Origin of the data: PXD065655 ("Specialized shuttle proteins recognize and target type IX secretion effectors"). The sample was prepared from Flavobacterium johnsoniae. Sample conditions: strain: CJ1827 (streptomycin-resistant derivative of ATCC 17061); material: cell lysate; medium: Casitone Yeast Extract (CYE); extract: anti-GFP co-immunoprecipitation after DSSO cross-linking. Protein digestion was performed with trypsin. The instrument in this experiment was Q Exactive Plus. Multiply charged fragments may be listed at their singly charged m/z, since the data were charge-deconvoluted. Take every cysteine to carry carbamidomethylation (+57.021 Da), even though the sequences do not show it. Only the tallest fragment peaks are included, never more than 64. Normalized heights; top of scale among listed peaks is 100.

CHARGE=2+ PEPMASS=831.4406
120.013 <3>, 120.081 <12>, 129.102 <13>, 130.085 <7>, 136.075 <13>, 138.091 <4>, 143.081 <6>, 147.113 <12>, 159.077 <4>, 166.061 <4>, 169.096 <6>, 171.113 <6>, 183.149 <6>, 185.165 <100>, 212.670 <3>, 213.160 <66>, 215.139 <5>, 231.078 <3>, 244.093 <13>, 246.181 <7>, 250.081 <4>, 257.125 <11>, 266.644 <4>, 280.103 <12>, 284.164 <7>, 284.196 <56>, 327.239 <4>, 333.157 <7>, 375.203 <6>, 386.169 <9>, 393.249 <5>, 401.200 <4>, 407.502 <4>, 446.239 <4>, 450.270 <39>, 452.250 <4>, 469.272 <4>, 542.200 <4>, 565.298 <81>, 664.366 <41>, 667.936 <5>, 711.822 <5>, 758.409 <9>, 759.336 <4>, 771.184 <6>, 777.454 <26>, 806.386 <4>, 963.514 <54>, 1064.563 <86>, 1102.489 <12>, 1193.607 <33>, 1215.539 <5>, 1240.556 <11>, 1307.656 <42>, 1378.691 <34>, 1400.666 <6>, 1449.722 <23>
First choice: VIAANETGEIVN(+0.98)GFVK
Chance of being right: 0.99
Chemical formula: C74H120N18O25; Bond coverage: 13 of 15; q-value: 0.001; Precursor neutral mass: 1660.867 Da
Peak assignments: 120.081 (Imm-F); 129.102 (y1-18); 130.085 (y1-17); 143.081 (internal-AA); 147.113 (y1); 159.077 (internal-TG); 185.165 (a2); 213.160 (b2); 244.093 (internal-NE); 246.181 (y2); 257.125 (internal-AAN); 284.196 (b3); 386.169 (internal-AANE); 393.249 (y3); 401.200 (internal-TGEI); 450.270 (y4); 452.250 (b5-17); 565.298 (y5); 664.366 (y6); 777.454 (y7); 963.514 (y9); 1064.563 (y10); 1193.607 (y11); 1307.656 (y12); 1378.691 (y13); 1449.722 (y14)